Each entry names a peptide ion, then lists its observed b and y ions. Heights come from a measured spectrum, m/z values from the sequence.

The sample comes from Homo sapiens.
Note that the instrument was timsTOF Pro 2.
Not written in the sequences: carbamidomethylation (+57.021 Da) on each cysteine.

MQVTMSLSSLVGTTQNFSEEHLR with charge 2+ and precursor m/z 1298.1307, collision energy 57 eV
460.22 = 28 <b4> / 678.29 = 100 <b6> / 770.38 = 64 <y6> /
791.38 = 53 <b7> / 878.41 = 14 <b8> / 1031.49 = 28 <y8> /
1159.55 = 32 <y9> / 1260.60 = 68 <y10> / 1418.67 = 14 <y12> /
1517.73 = 39 <y13> / 1630.82 = 14 <y14>

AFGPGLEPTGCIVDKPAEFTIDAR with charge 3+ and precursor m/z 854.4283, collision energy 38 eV
219.11 = 17 <b2> / 246.16 = 31 <y2> / 276.13 = 10 <b3> /
361.18 = 7 <y3> / 373.19 = 25 <b4> / 426.22 = 3 <y7^2> /
430.21 = 19 <b5> / 510.26 = 56 <y9^2> / 543.29 = 42 <b6> /
574.31 = 60 <y10^2> / 575.31 = 7 <y5> / 631.82 = 12 <y11^2> /
672.34 = 46 <b7> / 681.36 = 10 <y12^2> / 722.38 = 25 <y6> /
737.90 = 8 <y13^2> / 817.91 = 13 <y14^2> / 846.42 = 14 <y15^2> /
851.43 = 10 <y7> / 855.93 = 14 <b17^2> / 896.95 = 3 <y16^2> /
922.46 = 21 <y8> / 945.47 = 100 <y17^2> / 1010.00 = 92 <y18^2> /
1019.52 = 18 <y9> / 1066.54 = 24 <y19^2> / 1087.49 = 5 <b11> /
1095.05 = 8 <y20^2> / 1143.58 = 7 <y21^2> / 1147.61 = 8 <y10> /
1158.56 = 4 <b22^2> / 1172.09 = 24 <y22^2> / 1200.57 = 4 <b12> /
1262.64 = 13 <y11> / 1361.71 = 9 <y12> / 1474.79 = 5 <y13>

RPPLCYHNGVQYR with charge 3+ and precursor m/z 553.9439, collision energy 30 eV
254.16 = 7 <b2> / 338.18 = 23 <y2> / 351.21 = 10 <b3> /
437.22 = 9 <y7^2> / 462.73 = 33 <b7^2> / 464.30 = 80 <b4> /
466.24 = 33 <y3> / 518.75 = 22 <y8^2> / 519.75 = 39 <b8^2> /
548.26 = 100 <b9^2> / 565.31 = 30 <y4> / 597.80 = 9 <b10^2> /
598.77 = 25 <y9^2> / 622.33 = 87 <y5> / 624.33 = 50 <b5> /
655.31 = 18 <y10^2> / 661.82 = 15 <b11^2> / 703.84 = 20 <y11^2> /
736.37 = 90 <y6> / 752.36 = 16 <y12^2> / 787.39 = 63 <b6> /
873.43 = 20 <y7> / 924.45 = 17 <b7> / 1036.50 = 11 <y8> /
1038.49 = 10 <b8> / 1194.58 = 8 <b10> / 1196.53 = 10 <y9> /
1309.61 = 17 <y10>

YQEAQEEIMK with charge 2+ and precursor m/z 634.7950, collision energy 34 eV
278.15 = 19 <y2> / 292.13 = 57 <b2> / 391.24 = 36 <y3> /
421.17 = 9 <b3> / 520.28 = 48 <y4> / 620.27 = 7 <b5> /
649.32 = 70 <y5> / 777.38 = 6 <y6> / 848.42 = 48 <y7> /
977.46 = 100 <y8> / 1105.52 = 23 <y9>

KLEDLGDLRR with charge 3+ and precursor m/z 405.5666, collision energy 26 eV
222.66 = 100 <y3^2> / 308.68 = 81 <y5^2> / 365.22 = 98 <y6^2> /
371.23 = 9 <b3> / 422.74 = 49 <y7^2> / 444.30 = 73 <y3> /
486.26 = 32 <b4> / 487.26 = 86 <y8^2> / 543.80 = 43 <y9^2> /
559.33 = 28 <y4> / 599.34 = 9 <b5> / 616.35 = 49 <y5> /
729.44 = 66 <y6> / 771.39 = 22 <b7>

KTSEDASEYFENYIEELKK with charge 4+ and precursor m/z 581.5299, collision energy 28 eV
275.21 = 33 <y2> / 446.22 = 33 <b4> / 561.25 = 20 <b5> /
583.31 = 24 <y9^2> / 632.29 = 100 <b6> / 644.27 = 21 <b11^2> /
646.38 = 7 <y5> / 656.84 = 33 <y10^2> / 701.29 = 33 <b12^2> /
719.32 = 42 <b7> / 738.37 = 43 <y11^2> / 759.46 = 47 <y6> /
846.41 = 39 <y13^2> / 848.36 = 29 <b8> / 922.52 = 48 <y7> /
1011.43 = 57 <b9> / 1036.57 = 51 <y8> / 1165.61 = 20 <y9>